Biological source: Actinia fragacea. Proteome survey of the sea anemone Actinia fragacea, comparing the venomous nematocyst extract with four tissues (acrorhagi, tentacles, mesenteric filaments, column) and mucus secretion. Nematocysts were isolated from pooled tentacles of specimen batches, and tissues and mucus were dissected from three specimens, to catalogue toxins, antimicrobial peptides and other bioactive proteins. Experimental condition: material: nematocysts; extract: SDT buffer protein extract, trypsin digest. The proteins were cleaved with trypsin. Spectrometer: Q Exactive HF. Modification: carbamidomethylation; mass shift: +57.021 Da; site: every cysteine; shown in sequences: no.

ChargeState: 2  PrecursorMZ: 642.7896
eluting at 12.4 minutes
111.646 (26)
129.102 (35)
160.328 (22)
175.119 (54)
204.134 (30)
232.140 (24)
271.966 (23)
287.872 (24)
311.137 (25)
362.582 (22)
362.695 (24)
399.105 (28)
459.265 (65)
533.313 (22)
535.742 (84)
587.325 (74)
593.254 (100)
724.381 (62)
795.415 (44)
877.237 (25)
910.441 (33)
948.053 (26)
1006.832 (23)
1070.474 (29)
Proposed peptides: {"VDCDAHQNIGR": 0.99}
Backbone bonds with an ion: 9 of 10; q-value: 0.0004; Order not shown by the fragments: N8-I9
Annotated peaks: 593.25 -> y10++; 535.74 -> y9++; 587.33 -> y5; 459.27 -> y4; 724.38 -> y6; 175.12 -> y1; 795.42 -> y7; 910.44 -> y8; 1070.47 -> y9; 362.70 -> y6++; 232.14 -> y2